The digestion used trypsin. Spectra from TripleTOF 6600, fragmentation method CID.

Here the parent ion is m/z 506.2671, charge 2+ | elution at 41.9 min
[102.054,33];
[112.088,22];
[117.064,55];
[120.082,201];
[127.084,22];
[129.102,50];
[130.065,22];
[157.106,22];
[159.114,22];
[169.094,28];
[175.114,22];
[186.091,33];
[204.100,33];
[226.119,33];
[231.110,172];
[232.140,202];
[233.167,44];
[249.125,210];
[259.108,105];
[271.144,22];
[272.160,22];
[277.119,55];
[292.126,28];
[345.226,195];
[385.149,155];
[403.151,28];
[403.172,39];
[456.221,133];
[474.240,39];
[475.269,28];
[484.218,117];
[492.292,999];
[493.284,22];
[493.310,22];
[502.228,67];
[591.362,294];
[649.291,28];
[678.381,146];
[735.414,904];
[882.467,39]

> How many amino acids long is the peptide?
Residues: 9.

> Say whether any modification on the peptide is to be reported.
No modifications to list.

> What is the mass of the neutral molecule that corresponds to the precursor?
1010.520 Da, found by subtracting 1.00728 from the m/z and multiplying the difference by 2.

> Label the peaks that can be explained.
232.14 y2; 345.23 y3; 492.29 y4; 591.36 y5; 735.41 y7; 277.12 b2; 157.11 y1-H2O; 475.27 y4-NH3; 259.11 b2-H2O; 502.23 b5-H2O; 649.29 b6-H2O; 102.05 a1; 249.13 a2; 112.09 immonium R-NH3; 120.08 immonium F

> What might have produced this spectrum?
EFGSVFIGR
Estimated probability: 99%
Alternative assignments: none close

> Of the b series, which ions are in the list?
b2.